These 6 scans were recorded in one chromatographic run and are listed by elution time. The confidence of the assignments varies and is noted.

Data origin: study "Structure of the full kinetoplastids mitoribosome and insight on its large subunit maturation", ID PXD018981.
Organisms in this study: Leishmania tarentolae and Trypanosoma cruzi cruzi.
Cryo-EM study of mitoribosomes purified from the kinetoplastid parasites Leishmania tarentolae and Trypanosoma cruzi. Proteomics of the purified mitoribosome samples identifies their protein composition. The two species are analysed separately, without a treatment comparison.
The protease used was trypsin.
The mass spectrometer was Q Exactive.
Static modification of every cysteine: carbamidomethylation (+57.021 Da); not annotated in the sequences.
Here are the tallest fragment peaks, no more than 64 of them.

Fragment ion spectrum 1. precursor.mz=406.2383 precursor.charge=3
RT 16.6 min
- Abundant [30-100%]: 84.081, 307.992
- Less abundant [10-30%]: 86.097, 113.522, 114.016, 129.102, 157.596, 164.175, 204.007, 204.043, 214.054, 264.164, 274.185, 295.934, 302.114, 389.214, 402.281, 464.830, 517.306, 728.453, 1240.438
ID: not identified

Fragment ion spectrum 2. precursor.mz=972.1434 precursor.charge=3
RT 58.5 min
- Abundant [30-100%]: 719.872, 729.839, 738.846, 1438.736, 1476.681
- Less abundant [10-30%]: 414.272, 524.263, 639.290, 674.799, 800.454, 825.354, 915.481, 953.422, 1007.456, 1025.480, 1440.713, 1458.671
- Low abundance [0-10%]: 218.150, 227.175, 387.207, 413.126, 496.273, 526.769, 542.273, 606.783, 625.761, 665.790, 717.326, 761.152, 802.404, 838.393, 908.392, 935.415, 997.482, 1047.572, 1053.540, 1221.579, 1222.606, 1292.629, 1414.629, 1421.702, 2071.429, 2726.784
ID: unknown

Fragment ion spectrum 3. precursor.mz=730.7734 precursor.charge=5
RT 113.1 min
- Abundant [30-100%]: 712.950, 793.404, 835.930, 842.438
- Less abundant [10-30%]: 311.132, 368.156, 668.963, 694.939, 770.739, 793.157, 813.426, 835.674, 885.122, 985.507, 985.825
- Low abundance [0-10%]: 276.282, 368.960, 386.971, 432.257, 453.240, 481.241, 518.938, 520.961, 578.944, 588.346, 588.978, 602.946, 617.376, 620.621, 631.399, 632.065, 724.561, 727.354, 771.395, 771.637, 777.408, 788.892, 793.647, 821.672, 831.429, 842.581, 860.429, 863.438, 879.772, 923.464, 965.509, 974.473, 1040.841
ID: (-17.03)-QAQGISKWDQSQSHRPLPYVERFNPEGVGVTR
Estimated confidence: high
Alternative assignments: -
Mass error: +3.3 ppm | Share of listed intensity explained: 26% | Bond coverage: 11 of 31
Peak assignments: 311.132 -> b3, 368.156 -> b4, 432.257 -> y4, 481.241 -> b5, 588.346 -> y6, 770.739 -> y20+++, 813.426 -> y21+++, 842.438 -> y22+++, 885.122 -> y23+++, 923.464 -> y24+++, 965.509 -> y17++

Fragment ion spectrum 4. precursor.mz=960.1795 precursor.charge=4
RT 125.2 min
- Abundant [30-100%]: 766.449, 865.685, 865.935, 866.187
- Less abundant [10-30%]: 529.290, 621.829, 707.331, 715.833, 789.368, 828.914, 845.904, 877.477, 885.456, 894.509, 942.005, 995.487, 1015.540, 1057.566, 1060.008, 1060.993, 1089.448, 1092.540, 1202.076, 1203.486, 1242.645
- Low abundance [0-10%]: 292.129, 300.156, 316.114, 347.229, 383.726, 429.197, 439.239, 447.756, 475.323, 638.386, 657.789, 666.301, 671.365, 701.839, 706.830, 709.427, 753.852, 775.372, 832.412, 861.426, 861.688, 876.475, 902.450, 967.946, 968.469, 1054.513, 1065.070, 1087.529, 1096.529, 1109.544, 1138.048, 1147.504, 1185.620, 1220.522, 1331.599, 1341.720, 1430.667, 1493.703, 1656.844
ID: none found

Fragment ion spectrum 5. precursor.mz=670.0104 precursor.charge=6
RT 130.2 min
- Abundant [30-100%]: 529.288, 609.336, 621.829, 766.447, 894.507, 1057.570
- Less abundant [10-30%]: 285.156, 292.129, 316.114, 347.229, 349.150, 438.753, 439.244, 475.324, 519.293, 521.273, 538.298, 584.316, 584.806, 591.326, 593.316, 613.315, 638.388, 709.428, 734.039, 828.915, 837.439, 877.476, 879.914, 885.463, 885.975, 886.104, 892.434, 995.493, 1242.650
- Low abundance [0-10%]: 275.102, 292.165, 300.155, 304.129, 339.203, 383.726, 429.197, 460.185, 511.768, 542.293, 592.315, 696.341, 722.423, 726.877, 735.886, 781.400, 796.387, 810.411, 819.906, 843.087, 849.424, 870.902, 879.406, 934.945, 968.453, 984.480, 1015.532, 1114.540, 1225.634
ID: no reliable match

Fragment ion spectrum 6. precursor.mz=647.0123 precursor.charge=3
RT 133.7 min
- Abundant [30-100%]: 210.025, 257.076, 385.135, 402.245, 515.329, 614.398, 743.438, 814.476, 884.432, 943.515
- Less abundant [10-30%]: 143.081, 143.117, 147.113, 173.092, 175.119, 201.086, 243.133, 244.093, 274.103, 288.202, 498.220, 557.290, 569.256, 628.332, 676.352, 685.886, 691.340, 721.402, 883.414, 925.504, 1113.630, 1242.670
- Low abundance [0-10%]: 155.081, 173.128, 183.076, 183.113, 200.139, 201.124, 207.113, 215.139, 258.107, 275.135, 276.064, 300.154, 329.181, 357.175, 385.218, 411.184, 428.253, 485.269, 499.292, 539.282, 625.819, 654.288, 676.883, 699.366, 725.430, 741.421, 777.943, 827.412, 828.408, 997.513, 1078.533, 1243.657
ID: unassigned